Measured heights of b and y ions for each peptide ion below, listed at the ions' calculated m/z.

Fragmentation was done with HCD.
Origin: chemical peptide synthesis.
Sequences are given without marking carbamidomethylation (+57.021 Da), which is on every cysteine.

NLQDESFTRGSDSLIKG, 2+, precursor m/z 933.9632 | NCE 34
BEGIN PEAKS
204.134:100 y2
228.134:31 b2
317.218:18 y3
356.193:16 b3
471.220:8 b4
517.334:11 y5
675.800:6 b12^2+
719.316:5 b13^2+
820.400:8 y15^2+
1033.564:9 y10
1091.512:6 b9
1180.632:6 y11
1267.664:12 y12
1350.592:48 b12
1396.707:11 y13
1437.624:31 b13
1511.734:19 y14
1550.708:40 b14
1639.792:7 y15
1663.792:26 b15
END PEAKS

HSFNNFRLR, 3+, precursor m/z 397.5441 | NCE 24
BEGIN PEAKS
175.119:4 y1
225.098:6 b2
288.203:3 y2
296.190:1 y4^2+
353.211:1 y5^2+
372.167:1 b3
410.233:2 y6^2+
444.304:1 y3
452.215:2 b7^2+
483.767:24 y7^2+
486.210:1 b4
508.757:2 b8^2+
527.283:100 y8^2+
600.253:1 b5
END PEAKS

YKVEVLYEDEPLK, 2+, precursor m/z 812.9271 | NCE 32
BEGIN PEAKS
147.113:21 y1
260.197:8 y2
292.166:90 b2
357.250:82 y3
391.234:52 b3
486.292:31 y4
520.277:16 b4
601.319:27 y5
619.345:13 b5
730.362:20 y6
731.395:23 y12^2+
732.429:14 b6
893.425:60 y7
895.492:4 b7
1006.509:71 y8
1024.535:4 b8
1105.578:46 y9
1139.562:6 b9
1234.620:73 y10
1268.604:9 b10
1333.689:100 y11
1461.784:2 y12
1478.741:2 b12
END PEAKS

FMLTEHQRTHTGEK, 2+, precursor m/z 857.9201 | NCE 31
BEGIN PEAKS
279.116:62 b2
333.177:33 y3
392.200:18 b3
434.225:60 y4
641.311:22 b10^2+
662.324:25 y11^2+
718.866:64 y12^2+
784.386:16 y13^2+
784.867:100 b13^2+
828.432:19 y7
956.491:34 y8
1043.509:17 b8
1093.550:52 y9
1222.592:27 y10
1281.616:39 b10
1323.640:38 y11
1436.724:17 y12
END PEAKS

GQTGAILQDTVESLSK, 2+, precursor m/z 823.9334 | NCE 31
BEGIN PEAKS
147.113:6 y1
186.087:36 b2
234.145:16 y2
287.135:15 b3
344.156:3 b4
347.229:7 y3
415.194:20 b5
434.261:27 y4
503.756:1 y9^2+
528.278:13 b6
560.298:1 y10^2+
563.304:24 y5
616.840:1 y11^2+
641.362:4 b7
652.359:2 y12^2+
662.372:10 y6
731.393:1 y14^2+
763.420:20 y7
769.420:1 b8
878.447:38 y8
1006.505:51 y9
1084.563:4 b11
1119.589:100 y10
1232.673:40 y11
1303.710:10 y12
1360.732:19 y13
1461.780:12 y14
END PEAKS

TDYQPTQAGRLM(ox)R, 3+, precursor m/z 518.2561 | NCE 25
BEGIN PEAKS
175.119:1 y1
217.082:13 b2
324.684:1 y5^2+
360.203:1 y6^2+
380.145:5 b3
424.232:1 y7^2+
474.756:2 y8^2+
508.204:4 b4
523.282:100 y9^2+
587.311:20 y10^2+
605.257:1 b5
668.843:37 y11^2+
726.357:7 y12^2+
END PEAKS

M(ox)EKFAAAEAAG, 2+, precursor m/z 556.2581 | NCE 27
BEGIN PEAKS
147.076:20 y2
218.114:8 y3
277.085:2 b2
312.147:1 b5^2+
347.156:2 y4
347.665:2 b6^2+
383.184:13 b7^2+
405.180:1 b3
418.193:1 y5
447.705:100 b8^2+
483.223:81 b9^2+
518.742:5 b10^2+
552.249:1 b4
623.286:4 b5
694.323:10 b6
765.360:13 b7
835.431:1 y9
894.403:25 b8
965.440:16 b9
END PEAKS

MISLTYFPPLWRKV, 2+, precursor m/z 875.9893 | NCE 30
BEGIN PEAKS
245.132:12 b2
332.164:14 b3
402.282:4 y3
445.248:3 b4
448.279:7 y7^2+
521.813:2 y8^2+
546.296:4 b5
588.362:4 y4
653.869:3 y10^2+
709.359:2 b6
753.927:6 y12^2+
798.498:10 y6
895.551:100 y7
1042.620:33 y8
1205.683:28 y9
1306.731:25 y10
1506.847:8 y12
END PEAKS

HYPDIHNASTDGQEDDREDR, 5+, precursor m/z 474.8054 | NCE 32
BEGIN PEAKS
175.119:43 y1
288.148:33 y4^2+
290.146:24 y2
301.130:100 b2
345.662:85 y5^2+
382.180:38 b6^2+
403.175:38 y6^2+
419.188:10 y3
439.201:81 b7^2+
467.697:92 y7^2+
474.720:61 b8^2+
513.209:26 b4
518.236:16 b9^2+
531.726:14 y8^2+
560.237:63 y9^2+
617.750:20 y10^2+
626.293:27 b5
654.784:6 b12^2+
763.352:7 b6
END PEAKS

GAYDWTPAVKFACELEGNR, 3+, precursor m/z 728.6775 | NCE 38
BEGIN PEAKS
129.066:18 b2
175.119:63 y1
292.129:18 b3
346.183:34 y3
407.156:12 b4
475.226:25 y4
588.310:34 y5
612.296:19 y10^2+
661.830:21 y11^2+
697.348:24 y12^2+
717.353:12 y6
745.875:33 y13^2+
877.383:40 y7
948.420:67 y8
948.435:67 b17^2+
1095.489:100 y9
1223.584:56 y10
1322.652:12 y11
1393.689:14 y12
1490.742:21 y13
END PEAKS

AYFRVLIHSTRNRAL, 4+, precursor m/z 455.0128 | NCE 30
BEGIN PEAKS
132.102:6 y1
203.139:1 y2
235.108:4 b2
269.642:2 b4^2+
318.846:5 y8^3+
319.176:5 b5^2+
356.540:1 y9^3+
363.206:3 b9^3+
365.720:1 y6^2+
375.719:1 b6^2+
394.235:1 y10^3+
409.236:9 y7^2+
448.923:2 b11^3+
473.283:1 y4
477.765:30 y8^2+
479.292:5 y12^3+
528.314:100 y13^3+
534.307:18 y9^2+
538.277:4 b4
582.669:72 y14^3+
590.849:5 y10^2+
637.346:6 b5
640.383:6 y11^2+
750.430:7 b6
863.514:3 b7
END PEAKS

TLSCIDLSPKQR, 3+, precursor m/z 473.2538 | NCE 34
BEGIN PEAKS
175.119:100 y1
215.139:45 b2
216.140:13 y3^2+
264.666:18 y4^2+
303.178:13 y2
308.182:16 y5^2+
422.238:28 y7^2+
478.780:27 y8^2+
528.325:99 y4
558.292:22 b10^2+
558.795:26 y9^2+
602.311:81 y10^2+
615.357:74 y5
728.441:41 y6
843.468:87 y7
956.552:39 y8
END PEAKS

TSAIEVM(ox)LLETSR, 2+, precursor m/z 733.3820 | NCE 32
BEGIN PEAKS
175.119:100 y1
189.087:18 b2
260.124:58 b3
262.151:9 y2
363.199:25 y3
373.208:15 b4
492.241:49 y4
502.251:11 b5
601.319:4 b6
605.325:43 y5
718.409:41 y6
748.355:13 b7
861.439:4 b8
865.445:46 y7
964.513:48 y8
1093.556:74 y9
1206.640:15 y10
1277.677:5 y11
END PEAKS

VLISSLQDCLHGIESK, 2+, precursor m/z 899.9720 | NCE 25
BEGIN PEAKS
147.113:3 y1
213.160:48 b2
234.145:30 y2
326.244:14 b3
363.187:26 y3
476.271:5 y4
500.308:7 b5
533.293:40 y5
670.352:21 y6
693.838:8 y12^2+
737.354:55 y13^2+
793.896:100 y14^2+
850.438:19 y15^2+
856.477:7 b8
943.467:38 y8
1058.494:33 y9
1186.552:38 y10
1266.651:19 b11
1299.636:16 y11
1323.673:5 b12
1386.668:22 y12
1436.757:20 b13
1473.700:39 y13
1565.799:17 b14
END PEAKS